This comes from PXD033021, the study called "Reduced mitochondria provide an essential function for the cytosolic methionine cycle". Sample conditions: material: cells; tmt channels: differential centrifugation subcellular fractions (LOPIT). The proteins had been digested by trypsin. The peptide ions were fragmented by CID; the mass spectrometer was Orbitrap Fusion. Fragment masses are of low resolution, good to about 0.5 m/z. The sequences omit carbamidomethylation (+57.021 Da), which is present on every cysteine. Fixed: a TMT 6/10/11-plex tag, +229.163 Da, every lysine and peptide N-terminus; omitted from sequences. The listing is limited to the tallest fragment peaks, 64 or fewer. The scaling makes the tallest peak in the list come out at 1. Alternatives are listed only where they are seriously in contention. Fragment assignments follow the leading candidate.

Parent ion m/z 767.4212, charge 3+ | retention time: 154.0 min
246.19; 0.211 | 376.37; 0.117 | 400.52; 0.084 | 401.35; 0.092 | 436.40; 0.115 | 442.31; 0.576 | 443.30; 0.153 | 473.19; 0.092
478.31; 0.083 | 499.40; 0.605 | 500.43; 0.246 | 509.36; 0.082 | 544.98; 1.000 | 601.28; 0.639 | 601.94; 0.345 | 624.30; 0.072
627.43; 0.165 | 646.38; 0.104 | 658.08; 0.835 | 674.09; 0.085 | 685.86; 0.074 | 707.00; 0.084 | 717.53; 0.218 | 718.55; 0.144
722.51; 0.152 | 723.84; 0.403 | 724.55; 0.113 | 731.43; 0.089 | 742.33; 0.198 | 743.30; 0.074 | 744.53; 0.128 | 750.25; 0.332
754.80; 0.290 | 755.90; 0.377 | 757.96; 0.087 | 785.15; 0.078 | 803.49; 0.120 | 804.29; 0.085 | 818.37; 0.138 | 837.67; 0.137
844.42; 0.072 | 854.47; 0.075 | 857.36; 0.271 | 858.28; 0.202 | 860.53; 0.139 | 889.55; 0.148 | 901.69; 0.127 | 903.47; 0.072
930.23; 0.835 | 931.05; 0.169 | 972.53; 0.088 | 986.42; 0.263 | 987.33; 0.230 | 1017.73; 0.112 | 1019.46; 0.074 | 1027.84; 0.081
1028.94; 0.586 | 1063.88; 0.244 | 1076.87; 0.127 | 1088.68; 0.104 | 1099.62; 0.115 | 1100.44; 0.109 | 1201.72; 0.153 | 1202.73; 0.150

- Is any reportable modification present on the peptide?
  No, none to report.

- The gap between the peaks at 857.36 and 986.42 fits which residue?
  The gap equals 129.06 and corresponds to glutamate (E), which has a residue mass of 129.04.

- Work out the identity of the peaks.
  246.19 (y2 +AR), 442.31 (y4 +PV), 499.40 (y5 +G), 627.43 (y6 +Q), 742.33 (y7 +D), 857.36 (y8 +D), 986.42 (y9 +E), 1099.62 (y10 +L), 646.38 (b4), 717.53 (b5 +A), 818.37 (b6 +T), 889.55 (b7 +A), 1017.73 (b8 +Q), 1088.68 (b9 +A), 544.98 (b9²⁺), 1201.72 (b10 +L), 601.28 (b10²⁺), 658.08 (b11²⁺ +L), 722.51 (b12²⁺ +E), 837.67 (b14²⁺ +DD), 901.69 (b15²⁺ +Q), 930.23 (b16²⁺ +G), 1063.88 (b19²⁺ +PVA), 443.30 (y4 isotope), 500.43 (y5 isotope), 743.30 (y7 isotope)

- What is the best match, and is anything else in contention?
  GVFLATAQALLEDDQGPVAR, probability 0.99